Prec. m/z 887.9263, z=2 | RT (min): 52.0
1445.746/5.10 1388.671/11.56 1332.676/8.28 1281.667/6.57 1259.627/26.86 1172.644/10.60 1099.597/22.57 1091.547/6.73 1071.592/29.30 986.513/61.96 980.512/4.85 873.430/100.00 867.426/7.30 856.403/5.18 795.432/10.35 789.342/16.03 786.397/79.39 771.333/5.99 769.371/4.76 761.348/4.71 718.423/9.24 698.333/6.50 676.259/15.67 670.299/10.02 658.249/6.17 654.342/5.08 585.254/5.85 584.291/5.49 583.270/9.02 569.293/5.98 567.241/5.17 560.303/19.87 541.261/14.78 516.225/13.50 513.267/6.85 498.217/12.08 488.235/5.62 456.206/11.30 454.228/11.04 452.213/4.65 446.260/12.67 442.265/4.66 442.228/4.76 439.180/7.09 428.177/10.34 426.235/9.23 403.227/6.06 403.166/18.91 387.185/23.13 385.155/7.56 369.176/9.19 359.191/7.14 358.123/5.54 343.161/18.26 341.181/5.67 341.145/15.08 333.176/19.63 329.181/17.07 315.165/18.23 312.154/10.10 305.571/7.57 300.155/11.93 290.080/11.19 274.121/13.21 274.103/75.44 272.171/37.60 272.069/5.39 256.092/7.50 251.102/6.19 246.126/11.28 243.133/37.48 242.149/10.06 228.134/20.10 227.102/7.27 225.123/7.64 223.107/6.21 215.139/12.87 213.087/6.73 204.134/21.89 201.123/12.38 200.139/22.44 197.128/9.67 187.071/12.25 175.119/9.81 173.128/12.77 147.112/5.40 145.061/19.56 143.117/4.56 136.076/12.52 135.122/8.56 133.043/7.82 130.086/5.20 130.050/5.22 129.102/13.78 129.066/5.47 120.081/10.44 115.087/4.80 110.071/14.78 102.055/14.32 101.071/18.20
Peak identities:
| m/z | ion |
|---|---|
| 102.055 | imm(E) |
| 129.102 | y1-18 |
| 130.086 | y1-17 |
| 133.043 | imm(C(cam)) |
| 145.061 | b2 |
| 147.112 | y1 |
| 173.128 | internal IS-28 |
| 187.071 | internal GE |
| 200.139 | internal NI-28 |
| 201.123 | internal IS |
| 204.134 | y2 |
| 215.139 | internal EL-28 |
| 225.123 | internal EL-18 |
| 227.102 | internal PE |
| 228.134 | internal NI |
| 243.133 | internal EL |
| 246.126 | internal C(+57.02)I-28 |
| 256.092 | b3-18 |
| 272.069 | internal EC(+57.02)-18 |
| 274.103 | b3 |
| 274.121 | internal C(+57.02)I |
| 290.080 | internal EC(+57.02) |
| 300.155 | internal GEL |
| 315.165 | y3-18 |
| 333.176 | y3 |
| 341.145 | internal PEN |
| 359.191 | a4 |
| 369.176 | b4-18 |
| 385.155 | internal LEC(+57.02)-18 |
| 387.185 | b4 |
| 403.166 | internal LEC(+57.02) |
| 428.177 | internal SPEN |
| 446.260 | y4 |
| 454.228 | internal PENI |
| 488.235 | a5 |
| 498.217 | b5-18 |
| 516.225 | b5 |
| 560.303 | y5 |
| 583.270 | internal PENIE |
| 658.249 | b6-18 |
| 676.259 | b6 |
| 761.348 | a7 |
| 769.371 | y7-17 |
| 771.333 | b7-18 |
| 786.397 | y7 |
| 789.342 | b7 |
| 856.403 | y8-17 |
| 873.430 | y8 |
| 986.513 | y9 |
| 1099.597 | y10 |
| 1259.627 | y11 |
| 1388.671 | y12 |
Peptide matches:
1) SGELEC(+57.02)IISPENIEGK (prob. 99%)
PTMs: carbamidomethylation on C6
Chemical formula: C74H123N19O29S
Mass error: -4.2 ppm
Explained intensity: 68%
Residues whose order the peaks leave open: S1-G2, P10-E11

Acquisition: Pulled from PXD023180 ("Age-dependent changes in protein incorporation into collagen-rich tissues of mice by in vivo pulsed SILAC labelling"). The material is from Mus musculus. Conditions of this sample: treatment: pulsed SILAC heavy lysine diet. The peptides come from proteins digested with trypsin. Ion dissociation was performed by HCD.